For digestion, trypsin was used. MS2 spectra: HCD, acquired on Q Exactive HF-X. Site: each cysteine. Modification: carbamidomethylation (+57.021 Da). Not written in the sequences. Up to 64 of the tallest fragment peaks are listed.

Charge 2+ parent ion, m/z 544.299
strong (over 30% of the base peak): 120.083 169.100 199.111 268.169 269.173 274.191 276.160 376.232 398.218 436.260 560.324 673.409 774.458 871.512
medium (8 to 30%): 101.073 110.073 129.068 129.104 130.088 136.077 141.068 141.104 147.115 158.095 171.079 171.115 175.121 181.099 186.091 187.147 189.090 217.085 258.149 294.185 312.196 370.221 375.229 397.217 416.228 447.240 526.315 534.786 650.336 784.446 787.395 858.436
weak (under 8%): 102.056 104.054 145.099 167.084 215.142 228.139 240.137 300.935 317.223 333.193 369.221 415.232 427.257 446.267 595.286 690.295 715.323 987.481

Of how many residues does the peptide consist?
The peptide is 10 residues long.

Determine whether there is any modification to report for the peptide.
Nope.

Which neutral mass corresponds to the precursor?
First m/z − 1.00728, then × 2: 1086.583 Da.

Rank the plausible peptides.
TDPTLLNASR
Confidence: 0.99

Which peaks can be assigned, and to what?
158.095	y1-NH3
175.121	y1
189.090	a2
217.085	b2
294.185	internal-PTL-H2O
312.196	internal-PTL
333.193	y3
427.257	y8-H2O^2
436.260	y8^2
447.240	y4
560.324	y5
673.409	y6
774.458	y7
871.512	y8
Another precursor seems to contribute: NAQEAMEAHNFDVR, charge 3, m/z 544.59; its peaks: b2 186.091, y2 274.191, y5 650.336, y6 787.395, y7 858.436, y8 987.481